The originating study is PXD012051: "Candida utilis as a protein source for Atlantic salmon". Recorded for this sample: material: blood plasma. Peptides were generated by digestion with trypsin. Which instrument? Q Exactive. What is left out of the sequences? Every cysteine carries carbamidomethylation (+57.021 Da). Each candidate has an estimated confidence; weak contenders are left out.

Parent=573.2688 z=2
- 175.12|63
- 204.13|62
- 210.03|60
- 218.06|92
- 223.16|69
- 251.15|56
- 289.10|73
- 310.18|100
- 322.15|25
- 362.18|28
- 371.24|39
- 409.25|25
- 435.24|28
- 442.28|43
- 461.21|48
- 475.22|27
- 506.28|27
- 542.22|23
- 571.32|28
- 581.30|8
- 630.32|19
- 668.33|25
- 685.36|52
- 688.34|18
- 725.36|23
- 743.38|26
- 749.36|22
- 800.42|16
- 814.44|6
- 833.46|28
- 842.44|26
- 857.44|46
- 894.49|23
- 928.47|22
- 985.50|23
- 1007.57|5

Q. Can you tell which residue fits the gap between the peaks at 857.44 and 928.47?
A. Observed 71.03, residue mass 71.04, matched to alanine (A).

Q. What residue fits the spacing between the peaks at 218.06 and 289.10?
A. Between the peaks lies a gap of 71.04, matching alanine (A), for which the residue mass is 71.04.

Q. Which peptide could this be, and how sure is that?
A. CGAGLDYVYK, probability 99%

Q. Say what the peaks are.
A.
310.18: y2
218.06: b2
289.10: b3
857.44: y7
409.25: y3
985.50: y9
928.47: y8
800.42: y6

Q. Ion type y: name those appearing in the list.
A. y2, y3, y6, y7, y8 and y9.

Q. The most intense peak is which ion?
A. The identity of the m/z 310.18 peak is y2: the last 2 residues (YK), charge 1+.

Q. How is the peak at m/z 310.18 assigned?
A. The peak at m/z 310.18 is y2: the last 2 residues (YK), charge 1+.